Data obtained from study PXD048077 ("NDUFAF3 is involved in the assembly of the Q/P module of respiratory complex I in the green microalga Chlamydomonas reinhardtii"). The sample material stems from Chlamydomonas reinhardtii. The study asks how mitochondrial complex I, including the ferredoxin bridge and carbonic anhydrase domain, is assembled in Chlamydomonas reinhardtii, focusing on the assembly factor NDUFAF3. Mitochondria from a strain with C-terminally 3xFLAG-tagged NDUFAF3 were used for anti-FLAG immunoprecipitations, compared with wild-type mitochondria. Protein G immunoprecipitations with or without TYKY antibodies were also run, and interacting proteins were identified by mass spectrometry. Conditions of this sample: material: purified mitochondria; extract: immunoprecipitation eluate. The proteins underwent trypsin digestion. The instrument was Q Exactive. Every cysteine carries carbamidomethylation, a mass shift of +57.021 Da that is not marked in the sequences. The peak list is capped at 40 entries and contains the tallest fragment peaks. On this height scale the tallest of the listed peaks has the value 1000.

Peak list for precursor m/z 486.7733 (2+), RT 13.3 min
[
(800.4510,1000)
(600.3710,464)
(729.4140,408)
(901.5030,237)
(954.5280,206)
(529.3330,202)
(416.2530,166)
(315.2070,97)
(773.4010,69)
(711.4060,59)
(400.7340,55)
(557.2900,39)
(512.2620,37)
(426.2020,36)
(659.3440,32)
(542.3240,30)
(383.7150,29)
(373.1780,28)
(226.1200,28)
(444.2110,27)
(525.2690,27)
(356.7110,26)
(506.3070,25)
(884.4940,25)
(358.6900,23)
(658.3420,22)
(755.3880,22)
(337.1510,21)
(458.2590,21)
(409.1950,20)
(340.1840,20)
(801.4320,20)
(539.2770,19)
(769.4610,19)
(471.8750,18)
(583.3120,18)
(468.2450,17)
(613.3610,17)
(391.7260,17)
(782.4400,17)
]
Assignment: ATAEALTPAK [99%]
Modifications: none
Calculated mass: 971.5288 Da
Mass error: +3.4 ppm
Matched intensity: 80%
Bond coverage: 8 of 9
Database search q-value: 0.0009
Source protein: NADH dehydrogenase subunit 7 (CHLRE_09g405850v5, Q6V9A8)
Protein's organism: Chlamydomonas reinhardtii
Cleavage: one end was not made by the enzyme
Order not fixed by the main ion series: A9-K10
Peak identities: 315.21 (y3); 416.25 (y4); 529.33 (y5); 600.37 (y6); 729.41 (y7); 800.45 (y8); 400.73 (y8(2+)); 901.50 (y9); 373.18 (b4); 444.21 (b5); 557.29 (b6); 658.34 (b7); 755.39 (b8); 711.41 (y7-H2O); 782.44 (y8-H2O); 391.73 (y8-H2O(2+)); 226.12 (b3-H2O); 426.20 (b5-H2O); 539.28 (b6-H2O)